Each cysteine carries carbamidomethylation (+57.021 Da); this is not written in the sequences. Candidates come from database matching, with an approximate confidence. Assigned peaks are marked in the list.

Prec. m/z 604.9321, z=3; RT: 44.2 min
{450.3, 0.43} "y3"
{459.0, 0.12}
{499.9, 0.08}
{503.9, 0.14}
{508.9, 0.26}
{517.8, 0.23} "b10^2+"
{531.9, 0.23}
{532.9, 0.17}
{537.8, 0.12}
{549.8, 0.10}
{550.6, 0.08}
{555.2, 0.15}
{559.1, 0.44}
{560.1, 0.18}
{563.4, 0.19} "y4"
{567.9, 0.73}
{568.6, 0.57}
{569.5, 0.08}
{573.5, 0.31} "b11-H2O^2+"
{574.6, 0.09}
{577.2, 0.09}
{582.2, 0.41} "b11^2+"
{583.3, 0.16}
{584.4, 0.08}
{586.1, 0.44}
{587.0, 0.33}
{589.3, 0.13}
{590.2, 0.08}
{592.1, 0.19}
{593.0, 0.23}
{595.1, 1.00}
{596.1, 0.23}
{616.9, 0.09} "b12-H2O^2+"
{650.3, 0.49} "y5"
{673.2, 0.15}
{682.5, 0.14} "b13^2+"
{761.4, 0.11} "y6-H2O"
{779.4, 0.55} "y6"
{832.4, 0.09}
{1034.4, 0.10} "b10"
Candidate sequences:
  SPHPGQDESVESICDR (probable, 90%)
Modified residues: only the fixed ones
Molecular formula: C72H113N23O30S
Intensity explained: 31%
Bonds covered: 4 of 15
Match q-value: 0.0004
Protein match: Protoporphyrinogen oxidase (HEM14, P40012)
Residues: 153-168
Organism: Saccharomyces cerevisiae
Measured neutral mass: 1811.774 Da
Residues whose order the peaks leave open: S1-V10, C14-R16

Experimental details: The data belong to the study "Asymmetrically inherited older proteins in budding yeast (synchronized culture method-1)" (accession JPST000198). The material is from Saccharomyces cerevisiae. The sample: material: mother cells; treatment: alpha-factor synchronization; time: one cell cycle after G1 release; fraction: fraction 3. Proteins were cut into peptides with trypsin. Which instrument? LTQ Orbitrap. Low-resolution MS/MS; allow 0.5 m/z on fragment masses.